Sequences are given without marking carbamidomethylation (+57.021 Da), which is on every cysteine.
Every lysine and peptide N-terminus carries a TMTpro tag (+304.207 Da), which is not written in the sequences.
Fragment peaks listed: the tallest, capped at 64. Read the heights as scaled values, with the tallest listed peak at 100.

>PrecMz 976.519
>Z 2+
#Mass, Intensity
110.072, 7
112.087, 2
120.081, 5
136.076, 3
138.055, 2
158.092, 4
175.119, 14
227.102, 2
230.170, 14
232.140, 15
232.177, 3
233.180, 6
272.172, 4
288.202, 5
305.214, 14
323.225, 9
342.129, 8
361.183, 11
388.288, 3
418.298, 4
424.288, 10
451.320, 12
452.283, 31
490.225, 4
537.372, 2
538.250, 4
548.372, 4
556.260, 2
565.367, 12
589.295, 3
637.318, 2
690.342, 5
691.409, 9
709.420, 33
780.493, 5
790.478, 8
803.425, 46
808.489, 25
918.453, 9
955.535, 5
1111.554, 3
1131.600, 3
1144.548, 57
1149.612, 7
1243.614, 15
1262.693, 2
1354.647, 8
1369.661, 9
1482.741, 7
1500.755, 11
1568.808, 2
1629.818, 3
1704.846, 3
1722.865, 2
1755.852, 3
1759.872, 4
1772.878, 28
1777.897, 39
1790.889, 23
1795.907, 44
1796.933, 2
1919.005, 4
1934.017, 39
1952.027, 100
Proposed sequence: not identified
Observed mass: 1951.023 Da

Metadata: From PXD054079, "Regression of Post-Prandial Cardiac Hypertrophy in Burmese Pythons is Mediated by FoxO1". Species: Python bivittatus. Sample details: material: heart ventricle tissue; mixed: pooled feeding timepoints (TMT multiplex). Protease used: trypsin. The instrument was Q Exactive HF-X. Where isotope peaks gave a fragment's charge, it was converted to its singly charged m/z.